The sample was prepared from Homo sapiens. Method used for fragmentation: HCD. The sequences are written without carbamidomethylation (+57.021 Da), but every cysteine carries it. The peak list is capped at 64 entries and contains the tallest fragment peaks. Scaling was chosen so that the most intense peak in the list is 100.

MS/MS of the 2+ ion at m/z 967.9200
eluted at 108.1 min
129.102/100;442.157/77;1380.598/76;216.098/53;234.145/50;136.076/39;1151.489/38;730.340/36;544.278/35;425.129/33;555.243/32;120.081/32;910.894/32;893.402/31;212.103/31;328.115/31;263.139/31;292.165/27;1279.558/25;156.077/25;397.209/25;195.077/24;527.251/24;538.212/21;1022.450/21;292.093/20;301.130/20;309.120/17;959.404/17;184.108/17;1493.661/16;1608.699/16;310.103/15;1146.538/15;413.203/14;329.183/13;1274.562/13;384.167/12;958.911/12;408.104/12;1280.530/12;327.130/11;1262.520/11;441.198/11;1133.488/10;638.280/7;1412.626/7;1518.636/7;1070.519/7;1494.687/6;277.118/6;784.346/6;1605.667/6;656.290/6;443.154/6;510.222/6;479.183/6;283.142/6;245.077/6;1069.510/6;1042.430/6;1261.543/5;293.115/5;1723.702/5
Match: NPDDITQEEYGEFYKS - confident
PTMs: none
Theoretical neutral mass: 1933.8218 Da
Explained intensity: 69%
From protein: Heat shock protein HSP 90-beta (HSP90AB1, P08238)
Protein positions: 292-307
Organism: Homo sapiens
Neutral mass: 1933.825 Da
Fragment ions:
129.102/100 unknown;442.157/77 b4;1380.598/76 y11;216.098/53 unknown;234.145/50 y2;136.076/39 imm(Y);1151.489/38 y9;730.340/36 y6;544.278/35 y4;425.129/33 b4-NH3;555.243/32 b5;120.081/32 imm(F);910.894/32 y15^2;893.402/31 y7;212.103/31 b2;328.115/31 int(PDD);263.139/31 unknown;292.165/27 int(YK);1279.558/25 y10;156.077/25 unknown;397.209/25 y3;195.077/24 b2-NH3;527.251/24 y4-NH3;538.212/21 b5-NH3;1022.450/21 y8;292.093/20 unknown;301.130/20 unknown;309.120/17 b3-H2O;959.404/17 prec-NH3^2;184.108/17 a2;1493.661/16 y12;1608.699/16 y13;310.103/15 b3-NH3;1146.538/15 unknown;413.203/14 unknown;329.183/13 unknown;1274.562/13 unknown;384.167/12 unknown;958.911/12 prec-H2O^2;408.104/12 unknown;1280.530/12 unknown;327.130/11 b3;1262.520/11 b11;441.198/11 int(PDDI);1133.488/10 y9-H2O;638.280/7 b6-H2O;1412.626/7 unknown;1518.636/7 unknown;1070.519/7 unknown;1494.687/6 unknown;277.118/6 int(EF);784.346/6 b7;1605.667/6 unknown;656.290/6 b6;443.154/6 unknown;510.222/6 unknown;479.183/6 unknown;283.142/6 unknown;245.077/6 unknown;1069.510/6 unknown;1042.430/6 b9;1261.543/5 y10-H2O;293.115/5 int(EY);1723.702/5 unknown